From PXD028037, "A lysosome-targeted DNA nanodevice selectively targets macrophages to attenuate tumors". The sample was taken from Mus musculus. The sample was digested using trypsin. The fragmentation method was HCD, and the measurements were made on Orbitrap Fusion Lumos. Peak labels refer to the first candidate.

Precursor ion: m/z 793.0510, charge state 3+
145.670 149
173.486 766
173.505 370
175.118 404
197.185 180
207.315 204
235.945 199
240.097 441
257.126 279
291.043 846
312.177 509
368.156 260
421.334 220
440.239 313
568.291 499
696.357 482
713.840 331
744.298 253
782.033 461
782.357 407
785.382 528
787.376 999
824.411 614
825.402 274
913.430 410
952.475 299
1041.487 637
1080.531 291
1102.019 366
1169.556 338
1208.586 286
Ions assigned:
- y1, 175.118
- y2, 312.177
- y3, 440.239
- y4, 568.291
- y5, 696.357
- y6, 824.411
- y7, 952.475
- y8, 1080.531
- y9, 1208.586
- b6, 785.382
- b7, 913.430
- b8, 1041.487
- b9, 1169.556
- b17 2+, 1102.019
- parent-NH3 3+, 787.376
- internal QQ, 257.126
Proposed peptide: LREEEQQQQQQQQQQQHR
Confidence: 99%
Modifications: none
Chemical formula: C94H153N37O36
Matched intensity: 58%
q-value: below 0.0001
Neutral mass: 2376.131 Da